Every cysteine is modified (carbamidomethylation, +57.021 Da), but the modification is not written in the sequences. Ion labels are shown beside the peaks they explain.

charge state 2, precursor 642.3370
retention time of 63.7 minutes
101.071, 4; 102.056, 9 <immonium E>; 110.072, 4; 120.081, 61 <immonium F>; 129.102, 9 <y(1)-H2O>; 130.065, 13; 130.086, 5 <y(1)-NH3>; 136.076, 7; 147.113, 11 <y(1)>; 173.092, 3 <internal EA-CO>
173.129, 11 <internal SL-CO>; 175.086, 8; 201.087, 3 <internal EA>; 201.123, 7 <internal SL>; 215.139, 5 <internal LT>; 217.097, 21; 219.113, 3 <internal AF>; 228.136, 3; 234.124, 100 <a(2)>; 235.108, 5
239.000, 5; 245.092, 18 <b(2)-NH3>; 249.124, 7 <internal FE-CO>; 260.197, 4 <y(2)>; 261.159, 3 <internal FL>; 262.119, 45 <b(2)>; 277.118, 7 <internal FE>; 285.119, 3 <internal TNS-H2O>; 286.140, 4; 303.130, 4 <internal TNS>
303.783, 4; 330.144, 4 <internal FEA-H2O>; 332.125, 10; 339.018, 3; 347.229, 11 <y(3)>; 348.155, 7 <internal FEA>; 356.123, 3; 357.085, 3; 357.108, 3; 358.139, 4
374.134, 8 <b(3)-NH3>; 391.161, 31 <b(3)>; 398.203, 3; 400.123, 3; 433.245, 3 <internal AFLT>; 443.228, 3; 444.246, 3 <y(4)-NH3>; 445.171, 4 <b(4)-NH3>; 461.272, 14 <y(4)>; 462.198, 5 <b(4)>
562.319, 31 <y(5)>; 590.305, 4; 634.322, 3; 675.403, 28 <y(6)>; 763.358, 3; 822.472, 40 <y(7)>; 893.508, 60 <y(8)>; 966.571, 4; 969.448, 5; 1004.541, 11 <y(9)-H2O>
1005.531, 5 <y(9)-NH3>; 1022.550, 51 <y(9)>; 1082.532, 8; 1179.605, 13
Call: NFEAFLTNSLK, very strong, 99%
PTMs: none
Chemical formula: C59H90N14O18
Calculated monoisotopic mass: 1282.6558 Da
Matched intensity: 80%
Cleavages seen: 9 of 10
From protein: Aminopeptidase (LOC116295370, A0A6P8I2F1)
Residues: 197-207
Termini: one end was not made by the enzyme

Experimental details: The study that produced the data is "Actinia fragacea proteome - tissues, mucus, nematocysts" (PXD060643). Sampled organism(s): Actinia fragacea. Recorded for this sample: extract: SDT buffer protein extract, trypsin digest. The protease here was trypsin. Which instrument and fragmentation? Q Exactive HF and HCD.